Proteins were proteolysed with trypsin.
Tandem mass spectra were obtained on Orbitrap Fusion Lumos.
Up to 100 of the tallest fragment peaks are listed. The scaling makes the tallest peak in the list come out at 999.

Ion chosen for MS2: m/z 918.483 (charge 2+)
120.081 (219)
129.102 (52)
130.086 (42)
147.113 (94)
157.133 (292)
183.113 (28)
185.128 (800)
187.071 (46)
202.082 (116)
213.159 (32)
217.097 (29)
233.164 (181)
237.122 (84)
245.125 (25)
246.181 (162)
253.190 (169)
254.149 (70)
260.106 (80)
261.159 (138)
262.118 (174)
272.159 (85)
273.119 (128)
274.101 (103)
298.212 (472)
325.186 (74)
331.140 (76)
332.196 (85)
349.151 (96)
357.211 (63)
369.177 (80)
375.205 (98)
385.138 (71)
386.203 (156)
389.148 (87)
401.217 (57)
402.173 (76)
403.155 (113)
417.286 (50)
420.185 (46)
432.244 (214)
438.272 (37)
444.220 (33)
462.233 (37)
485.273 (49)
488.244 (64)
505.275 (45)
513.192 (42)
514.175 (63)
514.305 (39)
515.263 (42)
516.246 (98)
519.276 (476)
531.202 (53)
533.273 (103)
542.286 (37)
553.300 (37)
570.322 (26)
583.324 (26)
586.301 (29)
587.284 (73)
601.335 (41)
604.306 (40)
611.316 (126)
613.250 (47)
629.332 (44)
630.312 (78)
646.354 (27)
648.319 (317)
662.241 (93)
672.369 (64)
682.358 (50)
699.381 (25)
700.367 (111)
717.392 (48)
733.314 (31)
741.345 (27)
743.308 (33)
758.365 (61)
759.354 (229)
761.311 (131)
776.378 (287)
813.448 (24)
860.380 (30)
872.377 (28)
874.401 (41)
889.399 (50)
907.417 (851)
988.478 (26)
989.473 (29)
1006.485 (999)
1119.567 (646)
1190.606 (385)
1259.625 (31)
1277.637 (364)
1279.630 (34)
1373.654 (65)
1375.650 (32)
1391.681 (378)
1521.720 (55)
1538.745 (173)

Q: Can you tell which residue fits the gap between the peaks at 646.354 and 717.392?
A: The gap amounts to 71.038; the matching residue is alanine (A) at residue mass 71.037.

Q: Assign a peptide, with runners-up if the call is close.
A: LALFNSAIVMQESGEVK
Reliability: 99%

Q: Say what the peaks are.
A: 1006.485 [y(9)], 907.417 [y(8)], 185.128 [b(2)], 1119.567 [y(10)], 519.276 [y(5)], 298.212 [b(3)], 1190.606 [y(11)], 1391.681 [y(13)], 1277.637 [y(12)], 648.319 [y(6)], 157.133 [a(2)], 776.378 [y(7)], 759.354 [y(7)-NH3], 120.081 [imm F], 432.244 [y(4)], 233.164 [int(LF-CO)], 262.118 [int(FN)], 1538.745 [y(14)], 246.181 [y(2)], 386.203 [int(NSAI)], 261.159 [int(LF)], 273.119 [int(NSA)], 202.082 [int(NS)], 700.367 [b(7)-NH3], 274.101 [int(ESG)], 375.205 [int(LFN)], 349.151 [int(FNS)], 147.113 [y(1)], 389.148 [int(MQE)], 332.196 [int(ALF)], 272.159 [int(SAI)], 260.106 [int(MQ)], 630.312 [y(6)-H2O], 331.140 [int(FNS-H2O)], 254.149 [int(SAI-H2O)], 357.211 [y(3)-H2O], 758.365 [y(7)-H2O], 1521.720 [y(14)-NH3], 129.102 [y(1)-H2O], 889.399 [y(8)-H2O], 717.392 [b(7)], 420.185 [int(FNSA)], 187.071 [int(GE)], 629.332 [b(6)-NH3], 130.086 [y(1)-NH3], 462.233 [int(LFNS)], 213.159 [int(IV)], 1259.625 [y(12)-H2O], 989.473 [y(9)-H2O M+1], 646.354 [b(6)], 988.478 [y(9)-H2O], 699.381 [b(7)-H2O], 813.448 [b(8)-NH3]

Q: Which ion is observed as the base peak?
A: m/z 1006.485 = y(9); the last 9 residues (VMQESGEVK), charge 1+.

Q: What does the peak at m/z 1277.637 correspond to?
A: What appears at m/z 1277.637 is y(12), namely the last 12 residues (SAIVMQESGEVK), charge 1+.